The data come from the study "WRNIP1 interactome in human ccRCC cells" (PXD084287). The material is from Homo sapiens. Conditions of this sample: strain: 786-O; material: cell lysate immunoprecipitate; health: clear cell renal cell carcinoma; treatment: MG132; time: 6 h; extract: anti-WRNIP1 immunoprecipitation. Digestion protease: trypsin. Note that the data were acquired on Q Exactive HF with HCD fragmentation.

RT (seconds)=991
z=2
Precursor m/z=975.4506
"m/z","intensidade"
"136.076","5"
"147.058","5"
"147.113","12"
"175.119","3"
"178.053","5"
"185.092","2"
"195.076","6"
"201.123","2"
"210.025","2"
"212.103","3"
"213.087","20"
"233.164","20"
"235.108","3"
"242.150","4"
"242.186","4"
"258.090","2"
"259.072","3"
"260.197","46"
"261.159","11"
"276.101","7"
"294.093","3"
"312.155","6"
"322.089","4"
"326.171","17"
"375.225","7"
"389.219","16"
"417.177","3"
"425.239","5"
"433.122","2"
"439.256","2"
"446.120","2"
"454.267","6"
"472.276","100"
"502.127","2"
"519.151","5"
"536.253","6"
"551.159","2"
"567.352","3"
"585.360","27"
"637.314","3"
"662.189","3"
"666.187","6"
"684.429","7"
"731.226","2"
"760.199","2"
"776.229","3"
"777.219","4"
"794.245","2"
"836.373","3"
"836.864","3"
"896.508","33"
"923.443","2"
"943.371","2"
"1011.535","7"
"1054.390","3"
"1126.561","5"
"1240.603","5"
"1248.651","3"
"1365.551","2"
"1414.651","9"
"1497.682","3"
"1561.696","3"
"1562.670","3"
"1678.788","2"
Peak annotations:
  147.113 y1 +K
  260.197 y2 +L
  375.225 y3 +D
  472.276 y4 +P
  585.360 y5 +L
  684.429 y6 +V
  896.508 y8 +PD
  1011.535 y9 +D
  1126.561 y10 +D
  1240.603 y11 +N
  1414.651 y12 +C[Propionamide]
  1561.696 y13 +M[Oxidation]
  261.159 b2 +FL
  389.219 b3 +Q
  536.253 b4 +M[Oxidation]
  1054.390 b8
  1365.551 b11 +PDV
  242.186 y2-H2O
  454.267 y4-H2O
  567.352 y5-H2O
  1497.682 y13-CH4SO
  836.373 y14-H2O^2+
  836.864 y14-NH3^2+
  233.164 a2
  185.092 int. DP-CO
  213.087 int. DP
  242.150 int. LQ
  276.101 int. QM[Oxidation]
  294.093 int. M[Oxidation]C[Propionamide]-CO
  312.155 int. PDV
  322.089 int. M[Oxidation]C[Propionamide]
  326.171 int. LPD
  425.239 int. PDVL
  439.256 int. LPDL
  519.151 int. C[Propionamide]NDD
  551.159 int. M[Oxidation]C[Propionamide]ND
  637.314 int. PDVLPD
Assignment: FLQM[Oxidation]C[Propionamide]NDDPDVLPDLK
Posterior probability: 0.90
PTMs: oxidation on M4 and propionamide on C5; Mass error: -2.3 ppm; Matched intensity: 83%; Bond coverage: 13 of 15; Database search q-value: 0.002; Protein match: 2-oxoglutarate dehydrogenase complex component E1 (OGDH, Q02218); Position in protein: 798-813; Taxon: Homo sapiens; Residues whose order the peaks leave open: F1-L2, P9-D10